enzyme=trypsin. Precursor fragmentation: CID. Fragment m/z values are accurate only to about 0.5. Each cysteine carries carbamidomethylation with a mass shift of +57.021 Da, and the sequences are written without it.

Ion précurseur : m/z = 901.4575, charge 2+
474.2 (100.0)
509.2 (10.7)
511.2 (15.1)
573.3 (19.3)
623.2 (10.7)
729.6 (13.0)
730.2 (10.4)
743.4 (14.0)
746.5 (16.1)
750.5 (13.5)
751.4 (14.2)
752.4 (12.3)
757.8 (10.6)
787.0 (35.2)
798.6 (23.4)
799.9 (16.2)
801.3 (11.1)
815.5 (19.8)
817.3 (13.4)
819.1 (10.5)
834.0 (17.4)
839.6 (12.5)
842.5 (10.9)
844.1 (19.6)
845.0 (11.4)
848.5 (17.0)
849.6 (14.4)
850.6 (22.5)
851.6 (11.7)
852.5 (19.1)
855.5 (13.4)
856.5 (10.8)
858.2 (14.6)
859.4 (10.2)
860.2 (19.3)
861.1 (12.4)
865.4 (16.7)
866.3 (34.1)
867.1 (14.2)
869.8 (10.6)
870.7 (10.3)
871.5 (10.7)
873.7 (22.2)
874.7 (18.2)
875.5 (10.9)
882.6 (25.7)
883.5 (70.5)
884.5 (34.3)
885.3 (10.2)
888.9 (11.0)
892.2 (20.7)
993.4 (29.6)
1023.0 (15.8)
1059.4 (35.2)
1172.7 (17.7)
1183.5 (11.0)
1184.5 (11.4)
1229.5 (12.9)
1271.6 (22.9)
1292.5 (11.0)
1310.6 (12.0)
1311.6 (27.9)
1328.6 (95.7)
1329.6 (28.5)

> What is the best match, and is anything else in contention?
GGPVGYVIDENQVPTTR, 99%

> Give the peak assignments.
* 474.2 = y4
* 573.3 = y5
* 743.4 = b8
* 746.5 = y13^2
* 787.0 = y14-18^2
* 815.5 = y7
* 1059.4 = y9
* 1172.7 = y10
* 1229.5 = b12
* 1271.6 = y11
* 1310.6 = b13-18
* 1311.6 = b13-17
* 1328.6 = b13
* 1329.6 = b13 13C

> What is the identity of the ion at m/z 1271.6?
m/z 1271.6 corresponds to y11, i.e. the last 11 residues (VIDENQVPTTR), charge 1+.

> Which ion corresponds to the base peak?
That peak, m/z 474.2, is y4: the last 4 residues (PTTR), charge 1+.

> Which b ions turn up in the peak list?
b8, b12 and b13.